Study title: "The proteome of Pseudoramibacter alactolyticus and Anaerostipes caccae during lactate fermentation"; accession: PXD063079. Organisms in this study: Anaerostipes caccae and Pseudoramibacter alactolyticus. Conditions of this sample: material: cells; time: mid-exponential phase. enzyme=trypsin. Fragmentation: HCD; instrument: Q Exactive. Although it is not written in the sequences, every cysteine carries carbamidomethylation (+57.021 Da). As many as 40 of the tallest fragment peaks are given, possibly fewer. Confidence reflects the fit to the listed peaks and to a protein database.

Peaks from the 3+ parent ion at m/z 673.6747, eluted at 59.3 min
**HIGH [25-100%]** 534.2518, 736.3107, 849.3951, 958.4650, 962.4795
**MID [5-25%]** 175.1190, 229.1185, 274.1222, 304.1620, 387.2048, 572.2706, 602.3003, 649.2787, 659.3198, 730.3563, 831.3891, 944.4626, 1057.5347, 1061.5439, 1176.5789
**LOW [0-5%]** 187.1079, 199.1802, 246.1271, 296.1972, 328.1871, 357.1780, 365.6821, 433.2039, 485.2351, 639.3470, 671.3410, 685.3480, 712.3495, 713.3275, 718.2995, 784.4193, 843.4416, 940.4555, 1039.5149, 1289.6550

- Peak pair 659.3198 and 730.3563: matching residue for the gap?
  The residue matching the gap of 71.0365 is alanine (A), residue mass 71.0371.

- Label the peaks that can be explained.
  y6 736.3107, y7 849.3951, y8 962.4795, y4 534.2518, b9 958.4650, y5 649.2787, b7 730.3563, b2 274.1222, y2 304.1620, y1 175.1190, b10 1057.5347, y10 1176.5789, b6 659.3198, LD internal 229.1185, y9 1061.5439, b3 387.2048, y8-H2O 944.4626, y7-H2O 831.3891, b5 602.3003, b8 843.4416, y6-H2O 718.2995, GALD internal 357.1780, y11 1289.6550, b9-H2O 940.4555, b10-H2O 1039.5149, LDV internal 328.1871, y3 433.2039, a2 246.1271, b7-NH3 713.3275, b7-H2O 712.3495

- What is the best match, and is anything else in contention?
  * LCLSQGALDVLISDTEER (99%)

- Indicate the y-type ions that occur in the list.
  y1, y2, y3, y4, y5, y6, y7, y8, y9, y10 and y11.

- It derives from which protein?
  Glycolate oxidase, subunit GlcD (ANACAC_01353, B0MCR1, Anaerostipes caccae), residues 304 to 321.

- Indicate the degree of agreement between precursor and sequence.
  Calculated m/z: 673.6736; error: +1.6 ppm.